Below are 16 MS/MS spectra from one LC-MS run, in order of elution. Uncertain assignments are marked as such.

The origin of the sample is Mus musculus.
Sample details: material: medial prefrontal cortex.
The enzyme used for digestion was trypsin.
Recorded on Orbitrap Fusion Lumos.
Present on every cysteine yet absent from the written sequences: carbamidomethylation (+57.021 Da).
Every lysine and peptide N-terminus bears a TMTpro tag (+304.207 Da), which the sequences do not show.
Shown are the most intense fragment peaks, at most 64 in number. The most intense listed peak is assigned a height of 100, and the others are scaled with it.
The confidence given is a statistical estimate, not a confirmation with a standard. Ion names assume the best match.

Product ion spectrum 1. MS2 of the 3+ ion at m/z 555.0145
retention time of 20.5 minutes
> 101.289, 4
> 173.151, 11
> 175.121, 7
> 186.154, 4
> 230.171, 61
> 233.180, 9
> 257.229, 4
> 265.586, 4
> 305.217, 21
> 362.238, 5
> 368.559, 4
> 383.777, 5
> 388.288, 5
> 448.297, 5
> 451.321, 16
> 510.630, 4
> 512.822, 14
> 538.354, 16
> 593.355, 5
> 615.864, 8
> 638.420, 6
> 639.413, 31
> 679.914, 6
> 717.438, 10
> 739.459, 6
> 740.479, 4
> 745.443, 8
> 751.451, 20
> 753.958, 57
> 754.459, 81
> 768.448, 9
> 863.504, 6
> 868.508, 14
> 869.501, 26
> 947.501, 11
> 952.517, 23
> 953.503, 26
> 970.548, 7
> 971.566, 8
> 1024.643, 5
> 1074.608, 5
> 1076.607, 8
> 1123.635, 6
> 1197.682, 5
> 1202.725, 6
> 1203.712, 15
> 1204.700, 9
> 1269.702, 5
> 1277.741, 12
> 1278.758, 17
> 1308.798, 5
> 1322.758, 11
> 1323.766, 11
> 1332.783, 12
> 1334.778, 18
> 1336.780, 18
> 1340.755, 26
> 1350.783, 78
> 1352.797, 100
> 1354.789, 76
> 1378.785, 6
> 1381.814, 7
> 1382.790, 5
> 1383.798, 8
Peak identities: [(451.321, "y1"), (538.354, "y2"), (639.413, "y3"), (768.448, "y4"), (869.501, "y5"), (362.238, "b1"), (448.297, "b3 2+"), (1024.643, "b4"), (512.822, "b4 2+"), (305.217, "cleaved tag")]
Top hit: GKTETSK
Estimated confidence: 0.90
Calculated mass: 1662.0134 Da; Matched intensity: 14%; Backbone bonds with an ion: 6 of 6

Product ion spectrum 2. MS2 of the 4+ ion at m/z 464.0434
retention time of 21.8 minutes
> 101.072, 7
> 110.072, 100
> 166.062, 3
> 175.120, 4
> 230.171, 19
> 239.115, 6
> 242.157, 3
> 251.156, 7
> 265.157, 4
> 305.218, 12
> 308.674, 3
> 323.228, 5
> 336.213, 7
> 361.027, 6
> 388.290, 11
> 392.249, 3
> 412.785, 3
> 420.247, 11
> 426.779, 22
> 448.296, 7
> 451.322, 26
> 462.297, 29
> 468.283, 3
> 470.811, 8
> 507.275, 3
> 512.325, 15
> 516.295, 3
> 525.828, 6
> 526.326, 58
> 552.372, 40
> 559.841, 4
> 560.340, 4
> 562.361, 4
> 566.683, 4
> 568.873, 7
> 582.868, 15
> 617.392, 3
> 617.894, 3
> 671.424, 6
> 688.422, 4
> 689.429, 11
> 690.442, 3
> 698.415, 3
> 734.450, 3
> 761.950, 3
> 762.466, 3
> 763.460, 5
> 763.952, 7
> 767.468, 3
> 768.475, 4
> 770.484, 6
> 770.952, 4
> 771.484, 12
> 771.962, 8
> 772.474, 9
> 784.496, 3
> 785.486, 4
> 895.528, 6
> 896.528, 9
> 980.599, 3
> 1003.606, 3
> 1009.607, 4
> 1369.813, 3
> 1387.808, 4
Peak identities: [(451.322, "y1"), (552.372, "y2"), (689.429, "y3"), (420.247, "b1"), (426.779, "b2 2+"), (462.297, "b3 2+"), (526.326, "b4 2+"), (582.868, "b5 2+"), (468.283, "b7 3+"), (671.424, "y3-H2O"), (336.213, "y3-H2O 2+"), (784.496, "y4-H2O"), (785.486, "y4-NH3"), (392.249, "a1"), (239.115, "HT internal"), (101.072, "imm Q"), (110.072, "imm H"), (305.218, "cleaved tag")]
Top hit: DKAQLHTK
Estimated confidence: 0.99
Calculated mass: 1852.1352 Da; Matched intensity: 60%; Backbone bonds with an ion: 7 of 7

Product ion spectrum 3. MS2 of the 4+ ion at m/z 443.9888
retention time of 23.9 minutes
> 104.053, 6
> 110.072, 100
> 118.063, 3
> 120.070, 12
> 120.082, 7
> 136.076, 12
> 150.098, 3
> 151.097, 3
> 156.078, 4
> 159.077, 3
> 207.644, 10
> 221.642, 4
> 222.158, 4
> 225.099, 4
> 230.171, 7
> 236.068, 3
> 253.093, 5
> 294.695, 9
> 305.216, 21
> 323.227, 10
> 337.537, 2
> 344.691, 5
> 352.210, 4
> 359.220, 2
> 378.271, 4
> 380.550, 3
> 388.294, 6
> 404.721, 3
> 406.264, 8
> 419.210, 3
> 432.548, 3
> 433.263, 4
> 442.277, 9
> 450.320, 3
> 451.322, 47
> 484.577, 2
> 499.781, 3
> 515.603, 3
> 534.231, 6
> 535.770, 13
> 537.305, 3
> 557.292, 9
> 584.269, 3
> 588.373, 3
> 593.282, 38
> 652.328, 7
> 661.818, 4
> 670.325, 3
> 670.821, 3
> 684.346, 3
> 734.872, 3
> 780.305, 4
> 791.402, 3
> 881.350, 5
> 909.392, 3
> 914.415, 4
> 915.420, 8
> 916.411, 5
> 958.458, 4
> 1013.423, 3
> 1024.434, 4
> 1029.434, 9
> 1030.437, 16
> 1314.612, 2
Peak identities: [(451.322, "y1"), (588.373, "y2"), (294.695, "y2 2+"), (352.210, "y3 2+"), (684.346, "y8 2+"), (406.264, "b1"), (537.305, "b2"), (652.328, "b3"), (404.721, "b4 2+"), (535.770, "b6 2+"), (593.282, "b7 2+"), (661.818, "b8 2+"), (791.402, "b4-NH3"), (584.269, "b7-H2O 2+"), (378.271, "a1"), (225.099, "DH-CO internal"), (253.093, "DH internal"), (534.231, "DRFD internal"), (104.053, "imm M"), (110.072, "imm H"), (120.082, "imm F"), (305.216, "cleaved tag")]
Top hit: TMDRFDDHK
Estimated confidence: 0.99
Calculated mass: 1771.9172 Da; Matched intensity: 59%; Backbone bonds with an ion: 7 of 8

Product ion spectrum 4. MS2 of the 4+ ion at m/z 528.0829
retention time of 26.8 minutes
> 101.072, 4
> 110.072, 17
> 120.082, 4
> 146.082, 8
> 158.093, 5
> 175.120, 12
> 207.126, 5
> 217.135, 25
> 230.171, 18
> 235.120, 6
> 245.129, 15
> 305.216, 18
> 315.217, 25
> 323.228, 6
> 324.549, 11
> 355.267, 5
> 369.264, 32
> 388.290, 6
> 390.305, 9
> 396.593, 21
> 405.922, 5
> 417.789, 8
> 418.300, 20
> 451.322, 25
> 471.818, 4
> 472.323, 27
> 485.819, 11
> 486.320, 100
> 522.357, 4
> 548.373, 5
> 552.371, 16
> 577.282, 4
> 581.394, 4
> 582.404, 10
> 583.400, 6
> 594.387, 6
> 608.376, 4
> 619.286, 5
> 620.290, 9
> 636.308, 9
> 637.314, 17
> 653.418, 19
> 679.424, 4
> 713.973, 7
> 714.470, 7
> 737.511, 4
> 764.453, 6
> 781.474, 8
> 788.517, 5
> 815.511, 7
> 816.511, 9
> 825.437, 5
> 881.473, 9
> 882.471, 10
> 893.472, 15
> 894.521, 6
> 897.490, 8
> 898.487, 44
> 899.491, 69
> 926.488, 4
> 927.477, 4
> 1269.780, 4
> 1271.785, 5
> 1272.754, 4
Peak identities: [(451.322, "y1"), (552.371, "y2"), (653.418, "y3"), (781.474, "y4"), (737.511, "b1"), (369.264, "b1 2+"), (417.789, "b2 2+"), (486.320, "b3 2+"), (324.549, "b3 3+"), (608.376, "b5 2+"), (405.922, "b5 3+"), (764.453, "y4-NH3"), (101.072, "imm Q"), (110.072, "imm H"), (120.082, "imm F"), (305.216, "cleaved tag")]
Top hit: KPHPFLQTTK
Estimated confidence: 0.99
Calculated mass: 2108.2928 Da; Matched intensity: 35%; Backbone bonds with an ion: 8 of 9

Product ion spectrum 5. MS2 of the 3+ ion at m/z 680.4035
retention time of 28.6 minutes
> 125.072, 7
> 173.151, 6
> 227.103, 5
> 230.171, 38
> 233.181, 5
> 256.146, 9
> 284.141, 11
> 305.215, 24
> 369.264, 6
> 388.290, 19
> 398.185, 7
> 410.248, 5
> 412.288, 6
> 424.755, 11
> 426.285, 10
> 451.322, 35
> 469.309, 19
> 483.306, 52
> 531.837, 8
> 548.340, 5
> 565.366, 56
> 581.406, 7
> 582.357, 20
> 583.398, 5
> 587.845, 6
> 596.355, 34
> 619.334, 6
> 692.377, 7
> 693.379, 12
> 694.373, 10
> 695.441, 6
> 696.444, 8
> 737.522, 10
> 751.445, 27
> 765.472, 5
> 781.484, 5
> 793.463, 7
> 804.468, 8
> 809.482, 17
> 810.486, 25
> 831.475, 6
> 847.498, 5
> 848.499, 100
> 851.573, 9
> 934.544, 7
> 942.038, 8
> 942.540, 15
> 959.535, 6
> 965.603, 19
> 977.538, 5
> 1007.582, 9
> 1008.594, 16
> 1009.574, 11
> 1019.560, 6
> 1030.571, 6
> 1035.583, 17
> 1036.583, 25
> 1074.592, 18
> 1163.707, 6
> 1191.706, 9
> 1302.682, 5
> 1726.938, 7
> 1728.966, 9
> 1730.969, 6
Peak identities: [(451.322, "y1"), (565.366, "y2"), (751.445, "y3"), (848.499, "y4"), (424.755, "y4 2+"), (977.538, "y5"), (1074.592, "y6"), (1302.682, "y8"), (737.522, "b1"), (369.264, "b1 2+"), (426.285, "b2 2+"), (965.603, "b3"), (483.306, "b3 2+"), (531.837, "b4 2+"), (1191.706, "b5"), (596.355, "b5 2+"), (548.340, "y2-NH3"), (831.475, "y4-NH3"), (959.535, "y5-H2O"), (587.845, "b5-NH3 2+"), (1163.707, "a5"), (227.103, "PE internal"), (256.146, "PW-CO internal"), (284.141, "PW internal"), (398.185, "PWN internal"), (305.215, "cleaved tag")]
Top hit: KNNPEPWNK
Estimated confidence: 0.99
Calculated mass: 2038.1781 Da; Matched intensity: 55%; Backbone bonds with an ion: 8 of 8

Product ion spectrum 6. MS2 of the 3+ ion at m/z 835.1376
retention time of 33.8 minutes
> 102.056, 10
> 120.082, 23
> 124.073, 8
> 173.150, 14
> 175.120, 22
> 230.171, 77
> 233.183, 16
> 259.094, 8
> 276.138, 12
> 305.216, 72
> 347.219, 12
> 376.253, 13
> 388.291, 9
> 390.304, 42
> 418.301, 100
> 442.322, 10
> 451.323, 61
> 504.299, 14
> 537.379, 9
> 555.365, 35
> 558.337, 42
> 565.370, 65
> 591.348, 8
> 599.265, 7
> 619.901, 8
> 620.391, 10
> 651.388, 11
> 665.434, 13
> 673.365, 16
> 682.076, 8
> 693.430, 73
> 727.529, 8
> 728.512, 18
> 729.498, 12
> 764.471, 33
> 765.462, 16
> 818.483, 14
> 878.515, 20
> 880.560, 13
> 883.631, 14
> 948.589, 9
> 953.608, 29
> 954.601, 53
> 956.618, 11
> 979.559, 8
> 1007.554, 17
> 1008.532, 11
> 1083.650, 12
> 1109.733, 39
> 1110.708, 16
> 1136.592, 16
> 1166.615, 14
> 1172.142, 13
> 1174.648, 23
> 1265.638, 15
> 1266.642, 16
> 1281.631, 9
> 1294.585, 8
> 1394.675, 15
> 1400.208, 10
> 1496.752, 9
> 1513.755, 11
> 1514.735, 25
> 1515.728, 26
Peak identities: [(451.323, "y1"), (883.631, "y2"), (442.322, "y2 2+"), (1109.733, "y4"), (555.365, "y4 2+"), (418.301, "b1"), (565.370, "b2"), (693.430, "b3"), (764.471, "b4"), (878.515, "b5"), (1007.554, "b6"), (1136.592, "b7"), (1265.638, "b8"), (1394.675, "b9"), (390.304, "a1"), (537.379, "a2"), (665.434, "a3"), (979.559, "a6"), (259.094, "EE internal"), (276.138, "FQ internal"), (102.056, "imm E"), (120.082, "imm F"), (305.216, "cleaved tag"), (1266.642, "b8 isotope")]
Top hit: LFQANEEEEPEKK
Estimated confidence: 0.99
Calculated mass: 2502.3788 Da; Matched intensity: 52%; Backbone bonds with an ion: 11 of 12

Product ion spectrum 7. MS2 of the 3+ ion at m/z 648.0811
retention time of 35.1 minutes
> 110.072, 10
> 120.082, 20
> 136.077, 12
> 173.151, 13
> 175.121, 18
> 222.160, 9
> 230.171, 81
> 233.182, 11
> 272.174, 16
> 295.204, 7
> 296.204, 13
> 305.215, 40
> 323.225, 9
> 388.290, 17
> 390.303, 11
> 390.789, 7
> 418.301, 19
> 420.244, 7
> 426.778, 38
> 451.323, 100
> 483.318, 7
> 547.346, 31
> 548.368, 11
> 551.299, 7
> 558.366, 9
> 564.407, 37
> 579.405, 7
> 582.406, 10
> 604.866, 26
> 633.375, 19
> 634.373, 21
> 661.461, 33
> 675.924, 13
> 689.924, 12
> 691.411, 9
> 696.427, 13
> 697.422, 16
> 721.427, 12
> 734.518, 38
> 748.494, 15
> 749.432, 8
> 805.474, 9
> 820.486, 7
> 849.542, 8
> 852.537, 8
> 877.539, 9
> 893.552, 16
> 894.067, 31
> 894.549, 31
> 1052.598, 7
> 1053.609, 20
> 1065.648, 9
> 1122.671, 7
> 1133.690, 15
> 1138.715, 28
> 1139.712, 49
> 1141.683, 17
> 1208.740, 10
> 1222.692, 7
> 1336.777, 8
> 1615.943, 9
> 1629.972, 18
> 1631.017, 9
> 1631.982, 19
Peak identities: [(451.323, "y1"), (564.407, "y2"), (734.518, "y4"), (849.542, "y5"), (852.537, "b2"), (426.778, "b2 2+"), (483.318, "b3 2+"), (547.346, "b4 2+"), (1208.740, "b5"), (604.866, "b5 2+"), (633.375, "b6 2+"), (689.924, "b7 2+"), (305.215, "cleaved tag")]
Top hit: KDIQDGLLK
Estimated confidence: 0.99
Calculated mass: 1941.2080 Da; Matched intensity: 32%; Backbone bonds with an ion: 7 of 8

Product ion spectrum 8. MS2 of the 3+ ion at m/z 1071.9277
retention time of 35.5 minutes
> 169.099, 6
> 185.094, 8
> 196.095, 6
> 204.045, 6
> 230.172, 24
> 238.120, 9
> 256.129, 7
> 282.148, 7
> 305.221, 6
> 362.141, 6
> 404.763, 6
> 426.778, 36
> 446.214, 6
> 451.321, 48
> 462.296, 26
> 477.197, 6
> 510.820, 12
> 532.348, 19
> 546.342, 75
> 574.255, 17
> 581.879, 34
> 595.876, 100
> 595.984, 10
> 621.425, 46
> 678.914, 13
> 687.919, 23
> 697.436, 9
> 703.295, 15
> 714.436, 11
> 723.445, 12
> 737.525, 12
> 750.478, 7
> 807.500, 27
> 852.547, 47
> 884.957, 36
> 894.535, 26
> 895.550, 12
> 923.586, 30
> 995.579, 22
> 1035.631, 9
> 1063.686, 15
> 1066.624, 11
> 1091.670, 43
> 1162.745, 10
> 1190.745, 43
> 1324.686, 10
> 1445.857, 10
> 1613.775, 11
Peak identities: [(451.321, "y1"), (621.425, "y3"), (750.478, "y4"), (807.500, "y5"), (894.535, "y6"), (995.579, "y7"), (1066.624, "y8"), (1324.686, "y10"), (884.957, "y14 2+"), (737.525, "b1"), (852.547, "b2"), (426.778, "b2 2+"), (923.586, "b3"), (462.296, "b3 2+"), (510.820, "b4 2+"), (1091.670, "b5"), (546.342, "b5 2+"), (1190.745, "b6"), (595.876, "b6 2+"), (687.919, "b8 2+"), (1445.857, "b9"), (723.445, "b9 2+"), (678.914, "b8-H2O 2+"), (714.436, "b9-H2O 2+"), (1063.686, "a5"), (1162.745, "a6"), (169.099, "AP internal"), (185.094, "PS internal"), (238.120, "PSA-H2O internal"), (256.129, "PSA internal"), (282.148, "PPS internal"), (477.197, "PSYE internal"), (574.255, "PPSYE internal"), (703.295, "PPSYEE internal")]
Top hit: KDAPAVPSAPPSYEEATSGEGLK
Estimated confidence: 0.99
Calculated mass: 3212.7387 Da; Matched intensity: 83%; Backbone bonds with an ion: 16 of 22

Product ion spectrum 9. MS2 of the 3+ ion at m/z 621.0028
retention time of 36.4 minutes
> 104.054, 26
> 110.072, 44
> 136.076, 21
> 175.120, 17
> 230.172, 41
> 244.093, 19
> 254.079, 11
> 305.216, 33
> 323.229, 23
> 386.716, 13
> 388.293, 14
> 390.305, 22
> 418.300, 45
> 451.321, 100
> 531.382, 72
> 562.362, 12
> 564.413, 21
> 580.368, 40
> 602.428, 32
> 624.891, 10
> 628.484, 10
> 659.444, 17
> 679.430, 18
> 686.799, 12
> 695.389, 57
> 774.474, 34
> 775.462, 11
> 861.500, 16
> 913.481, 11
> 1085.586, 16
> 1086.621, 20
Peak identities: [(451.321, "y1"), (580.368, "y2"), (695.389, "y3"), (418.300, "b1"), (531.382, "b2"), (602.428, "b3"), (659.444, "b4"), (774.474, "b5"), (861.500, "b6"), (562.362, "y2-H2O"), (390.305, "a1"), (244.093, "AGD internal"), (104.054, "imm M"), (305.216, "cleaved tag")]
Top hit: ILAGDSSSMDEK
Estimated confidence: 0.99
Calculated mass: 1859.9796 Da; Matched intensity: 63%; Backbone bonds with an ion: 9 of 11

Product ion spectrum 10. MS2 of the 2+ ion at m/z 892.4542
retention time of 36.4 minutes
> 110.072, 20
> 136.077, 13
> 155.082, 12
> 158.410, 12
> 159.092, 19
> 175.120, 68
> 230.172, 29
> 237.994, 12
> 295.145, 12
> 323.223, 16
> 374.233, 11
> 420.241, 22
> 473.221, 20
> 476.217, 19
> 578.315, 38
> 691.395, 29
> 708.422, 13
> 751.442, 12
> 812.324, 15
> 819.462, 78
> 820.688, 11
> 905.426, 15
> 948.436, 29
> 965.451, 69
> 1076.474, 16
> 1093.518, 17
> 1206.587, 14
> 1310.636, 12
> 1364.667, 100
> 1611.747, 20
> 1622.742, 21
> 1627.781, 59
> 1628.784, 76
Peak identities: [(175.120, "y1"), (965.451, "y8"), (1093.518, "y9"), (1206.587, "y10"), (1364.667, "y12"), (420.241, "b1"), (578.315, "b3"), (691.395, "b4"), (819.462, "b5"), (473.221, "y3-NH3"), (948.436, "y8-NH3"), (1076.474, "y9-NH3"), (155.082, "PG internal"), (476.217, "PGSAY internal"), (136.077, "imm Y"), (159.092, "imm W")]
Top hit: DGTLQPGSAYWER
Estimated confidence: 0.90
Calculated mass: 1782.8862 Da; Matched intensity: 61%; Backbone bonds with an ion: 5 of 12

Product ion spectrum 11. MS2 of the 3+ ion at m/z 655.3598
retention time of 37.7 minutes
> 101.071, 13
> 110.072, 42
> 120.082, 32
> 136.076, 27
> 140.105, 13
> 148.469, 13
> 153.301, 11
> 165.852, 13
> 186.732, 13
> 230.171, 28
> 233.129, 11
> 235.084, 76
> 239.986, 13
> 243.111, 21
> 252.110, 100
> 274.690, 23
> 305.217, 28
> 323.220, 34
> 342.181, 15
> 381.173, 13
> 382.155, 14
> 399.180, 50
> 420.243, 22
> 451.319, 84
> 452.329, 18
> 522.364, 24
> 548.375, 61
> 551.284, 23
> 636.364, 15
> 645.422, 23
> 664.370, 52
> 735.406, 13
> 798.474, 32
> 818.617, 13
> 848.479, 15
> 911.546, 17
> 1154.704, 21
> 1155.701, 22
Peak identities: [(451.319, "y1"), (548.375, "y2"), (274.690, "y2 2+"), (645.422, "y3"), (323.220, "y3 2+"), (420.243, "b1"), (551.284, "b2"), (664.370, "b3"), (305.217, "cleaved tag")]
Top hit: DMLPSEGDVAPPK
Estimated confidence: 0.99
Calculated mass: 1963.0582 Da; Matched intensity: 33%; Backbone bonds with an ion: 6 of 12

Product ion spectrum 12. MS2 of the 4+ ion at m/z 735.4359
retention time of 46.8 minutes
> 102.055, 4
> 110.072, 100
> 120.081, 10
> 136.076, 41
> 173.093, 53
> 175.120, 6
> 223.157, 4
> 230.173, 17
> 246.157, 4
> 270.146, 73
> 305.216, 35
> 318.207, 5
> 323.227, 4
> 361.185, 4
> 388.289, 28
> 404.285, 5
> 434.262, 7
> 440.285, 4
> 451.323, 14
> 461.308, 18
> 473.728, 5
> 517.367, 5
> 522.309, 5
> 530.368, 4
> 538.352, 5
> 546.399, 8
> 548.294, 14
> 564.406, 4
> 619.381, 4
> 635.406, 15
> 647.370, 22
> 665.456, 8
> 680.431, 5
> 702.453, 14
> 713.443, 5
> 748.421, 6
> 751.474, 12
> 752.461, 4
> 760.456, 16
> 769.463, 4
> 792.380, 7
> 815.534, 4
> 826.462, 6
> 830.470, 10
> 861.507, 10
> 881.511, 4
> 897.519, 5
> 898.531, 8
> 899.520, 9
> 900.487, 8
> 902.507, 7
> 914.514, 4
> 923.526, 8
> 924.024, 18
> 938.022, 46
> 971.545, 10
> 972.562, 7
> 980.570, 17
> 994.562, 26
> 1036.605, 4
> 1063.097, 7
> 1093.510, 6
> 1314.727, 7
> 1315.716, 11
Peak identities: [(173.093, "y2"), (270.146, "y3"), (702.453, "y4"), (815.534, "y5"), (318.207, "y6 3+"), (434.262, "b1"), (548.294, "b2"), (647.370, "b3"), (760.456, "b4"), (923.526, "b5"), (1036.605, "b6"), (619.381, "a3"), (530.368, "KP internal"), (546.399, "LK internal"), (102.055, "imm E"), (110.072, "imm H"), (136.076, "imm Y"), (305.216, "cleaved tag")]
Top hit: ENVIYILAARPNSGAIHLKPPG
Estimated confidence: 0.99
Calculated mass: 2937.7049 Da; Matched intensity: 49%; Backbone bonds with an ion: 11 of 21

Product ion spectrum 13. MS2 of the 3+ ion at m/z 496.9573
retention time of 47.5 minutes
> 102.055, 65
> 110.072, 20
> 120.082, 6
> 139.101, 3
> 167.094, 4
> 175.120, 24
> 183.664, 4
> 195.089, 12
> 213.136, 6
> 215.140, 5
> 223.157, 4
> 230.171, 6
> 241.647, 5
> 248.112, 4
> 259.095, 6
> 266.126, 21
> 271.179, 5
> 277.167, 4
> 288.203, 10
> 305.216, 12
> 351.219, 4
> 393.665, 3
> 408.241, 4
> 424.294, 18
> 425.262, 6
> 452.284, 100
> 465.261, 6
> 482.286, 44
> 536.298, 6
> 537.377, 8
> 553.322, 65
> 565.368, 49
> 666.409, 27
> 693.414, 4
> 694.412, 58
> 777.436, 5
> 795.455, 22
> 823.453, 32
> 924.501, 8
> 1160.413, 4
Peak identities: [(175.120, "y1"), (288.203, "y2"), (425.262, "y3"), (213.136, "y3 2+"), (482.286, "y4"), (241.647, "y4 2+"), (553.322, "y5"), (277.167, "y5 2+"), (666.409, "y6"), (795.455, "y7"), (924.501, "y8"), (452.284, "b1"), (565.368, "b2"), (694.412, "b3"), (823.453, "b4"), (271.179, "y2-NH3"), (408.241, "y3-NH3"), (465.261, "y4-NH3"), (536.298, "y5-NH3"), (777.436, "y7-H2O"), (424.294, "a1"), (537.377, "a2"), (167.094, "GH-CO internal"), (195.089, "GH internal"), (259.095, "EE internal"), (266.126, "AGH internal"), (102.055, "imm E"), (110.072, "imm H"), (120.082, "imm F"), (305.216, "cleaved tag")]
Top hit: FIEELAGHIR
Estimated confidence: 0.99
Calculated mass: 1487.8421 Da; Matched intensity: 94%; Backbone bonds with an ion: 9 of 9

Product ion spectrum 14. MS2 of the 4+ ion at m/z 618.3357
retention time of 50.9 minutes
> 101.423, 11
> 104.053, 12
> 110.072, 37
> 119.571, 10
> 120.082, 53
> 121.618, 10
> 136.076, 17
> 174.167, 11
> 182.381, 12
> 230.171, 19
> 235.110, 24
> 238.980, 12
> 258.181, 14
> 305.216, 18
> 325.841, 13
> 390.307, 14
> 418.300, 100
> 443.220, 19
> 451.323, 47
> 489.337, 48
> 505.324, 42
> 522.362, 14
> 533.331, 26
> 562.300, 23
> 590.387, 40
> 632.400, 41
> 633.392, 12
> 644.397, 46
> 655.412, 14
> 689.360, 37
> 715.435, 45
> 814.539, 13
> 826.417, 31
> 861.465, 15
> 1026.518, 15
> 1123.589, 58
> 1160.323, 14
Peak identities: [(443.220, "y3"), (689.360, "y5"), (826.417, "y6"), (1123.589, "y9"), (562.300, "y9 2+"), (418.300, "b1"), (644.397, "b3"), (715.435, "b4"), (390.307, "a1"), (104.053, "imm M"), (110.072, "imm H"), (120.082, "imm F"), (305.216, "cleaved tag")]
Top hit: LPEAVDFGTLPSLHFVHMR
Estimated confidence: 0.90
Calculated mass: 2469.3163 Da; Matched intensity: 50%; Backbone bonds with an ion: 7 of 18

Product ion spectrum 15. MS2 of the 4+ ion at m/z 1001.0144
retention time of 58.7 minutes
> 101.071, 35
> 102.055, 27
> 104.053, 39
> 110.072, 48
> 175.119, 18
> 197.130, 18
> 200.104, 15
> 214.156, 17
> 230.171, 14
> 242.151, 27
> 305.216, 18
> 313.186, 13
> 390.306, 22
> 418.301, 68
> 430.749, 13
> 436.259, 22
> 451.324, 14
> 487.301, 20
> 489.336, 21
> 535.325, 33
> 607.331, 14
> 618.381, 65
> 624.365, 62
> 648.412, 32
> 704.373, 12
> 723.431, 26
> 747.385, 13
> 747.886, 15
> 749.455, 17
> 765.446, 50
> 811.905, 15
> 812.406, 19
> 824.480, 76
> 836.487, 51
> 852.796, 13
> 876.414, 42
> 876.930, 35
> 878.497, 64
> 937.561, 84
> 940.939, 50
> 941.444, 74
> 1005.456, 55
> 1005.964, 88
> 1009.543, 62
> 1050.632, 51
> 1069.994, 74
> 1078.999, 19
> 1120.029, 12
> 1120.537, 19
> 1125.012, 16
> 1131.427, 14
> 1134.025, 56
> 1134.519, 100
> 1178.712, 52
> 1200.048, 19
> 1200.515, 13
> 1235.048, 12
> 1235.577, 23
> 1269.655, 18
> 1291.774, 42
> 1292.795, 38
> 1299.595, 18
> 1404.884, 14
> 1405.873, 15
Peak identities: [(175.119, "y1"), (487.301, "y4"), (624.365, "y5"), (723.431, "y6"), (824.480, "y7"), (937.561, "y8"), (313.186, "y8 3+"), (1050.632, "y9"), (1178.712, "y10"), (1291.774, "y11"), (1404.884, "y12"), (436.259, "b1"), (535.325, "b2"), (648.412, "b3"), (749.455, "b4"), (878.497, "b5"), (1009.543, "b6"), (1269.655, "b8"), (747.385, "b10 2+"), (811.905, "b11 2+"), (876.414, "b12 2+"), (940.939, "b13 2+"), (1005.456, "b14 2+"), (1069.994, "b15 2+"), (1134.025, "b16 2+"), (1235.048, "b18 2+"), (607.331, "y5-NH3"), (1125.012, "b16-H2O 2+"), (200.104, "AQ internal"), (214.156, "QI-CO internal"), (242.151, "QI internal"), (101.071, "imm Q"), (102.055, "imm E"), (104.053, "imm M"), (110.072, "imm H"), (305.216, "cleaved tag"), (747.886, "b10 2+ isotope"), (812.406, "b11 2+ isotope"), (941.444, "b13 2+ isotope"), (1005.964, "b14 2+ isotope"), (1134.519, "b16 2+ isotope")]
Top hit: MVLTEMPYHSEEEEEQMAQILQILTVHAQLR
Estimated confidence: 0.99
Calculated mass: 4000.0069 Da; Matched intensity: 73%; Backbone bonds with an ion: 25 of 30

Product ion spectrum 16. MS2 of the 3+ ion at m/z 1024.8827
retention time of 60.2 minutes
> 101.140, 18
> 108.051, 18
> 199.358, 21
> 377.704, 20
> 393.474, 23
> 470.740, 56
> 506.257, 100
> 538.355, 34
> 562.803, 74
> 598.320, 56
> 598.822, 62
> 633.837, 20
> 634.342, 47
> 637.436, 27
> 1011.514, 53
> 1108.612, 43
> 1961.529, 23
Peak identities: [(538.355, "y2"), (1108.612, "y7"), (633.837, "y9 2+"), (1011.514, "b7")]
Top hit: YNTAADALAALVDAAASAPQMDVSK
Estimated confidence: 0.60